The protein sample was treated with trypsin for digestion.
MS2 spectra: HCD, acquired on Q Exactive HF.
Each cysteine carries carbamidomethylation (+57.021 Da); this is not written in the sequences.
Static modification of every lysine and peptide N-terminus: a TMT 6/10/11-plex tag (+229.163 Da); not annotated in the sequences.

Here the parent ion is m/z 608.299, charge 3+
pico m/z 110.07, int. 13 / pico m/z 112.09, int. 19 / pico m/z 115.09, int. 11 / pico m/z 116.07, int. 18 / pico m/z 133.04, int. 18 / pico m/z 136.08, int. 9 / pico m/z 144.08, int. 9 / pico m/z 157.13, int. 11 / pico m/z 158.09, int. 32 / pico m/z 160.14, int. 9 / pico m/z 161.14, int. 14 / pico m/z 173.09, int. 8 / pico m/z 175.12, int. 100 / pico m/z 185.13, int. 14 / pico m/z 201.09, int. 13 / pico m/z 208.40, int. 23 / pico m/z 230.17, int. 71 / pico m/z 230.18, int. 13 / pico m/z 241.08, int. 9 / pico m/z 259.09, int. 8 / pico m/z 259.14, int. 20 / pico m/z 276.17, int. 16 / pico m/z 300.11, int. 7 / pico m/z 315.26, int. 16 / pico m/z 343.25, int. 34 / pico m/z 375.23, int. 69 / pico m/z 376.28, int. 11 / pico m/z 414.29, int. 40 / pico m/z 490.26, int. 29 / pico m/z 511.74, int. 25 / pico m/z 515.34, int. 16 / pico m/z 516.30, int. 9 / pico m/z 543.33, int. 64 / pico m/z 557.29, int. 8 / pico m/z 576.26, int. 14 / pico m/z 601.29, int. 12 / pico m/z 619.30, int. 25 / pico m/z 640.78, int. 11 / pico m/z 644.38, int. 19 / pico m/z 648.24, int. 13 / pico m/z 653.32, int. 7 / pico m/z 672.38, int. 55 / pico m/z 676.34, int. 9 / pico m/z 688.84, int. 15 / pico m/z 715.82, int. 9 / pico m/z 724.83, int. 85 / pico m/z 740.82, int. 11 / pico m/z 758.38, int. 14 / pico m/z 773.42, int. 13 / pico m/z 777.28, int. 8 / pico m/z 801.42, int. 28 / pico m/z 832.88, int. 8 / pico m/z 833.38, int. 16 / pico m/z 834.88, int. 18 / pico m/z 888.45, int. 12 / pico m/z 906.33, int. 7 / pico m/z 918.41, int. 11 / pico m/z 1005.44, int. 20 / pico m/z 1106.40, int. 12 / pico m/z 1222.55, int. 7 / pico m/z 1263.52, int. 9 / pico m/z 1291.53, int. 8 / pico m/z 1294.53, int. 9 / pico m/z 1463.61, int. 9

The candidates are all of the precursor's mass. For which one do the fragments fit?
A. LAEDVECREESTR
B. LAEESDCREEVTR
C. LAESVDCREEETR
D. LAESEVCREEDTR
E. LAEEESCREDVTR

E fits best.

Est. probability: 0.99
Fragment matches:
- 112.09: immonium R-NH3
- 133.04: immonium C(cam)
- 158.09: y1-NH3
- 173.09: internal AE-CO
- 175.12: y1
- 201.09: internal AE
- 230.17: tag ion
- 241.08: internal EE-H2O
- 259.09: internal EE
- 259.14: y2-NH3
- 276.17: y2
- 315.26: a1
- 343.25: b1
- 375.23: y3
- 414.29: b2
- 490.26: y4
- 511.74: y8 2+
- 515.34: a3
- 543.33: b3
- 576.26: y9 2+
- 601.29: y5-H2O
- 619.30: y5
- 640.78: y10 2+
- 644.38: a4
- 672.38: b4
- 715.82: b10-H2O 2+
- 724.83: b10 2+
- 740.82: y12 2+
- 758.38: y6-NH3
- 773.42: a5
- 801.42: b5
- 888.45: b6
- 918.41: y7-NH3
- 1005.44: y8-NH3
- 1263.52: y10-NH3
- 1463.61: y12-NH3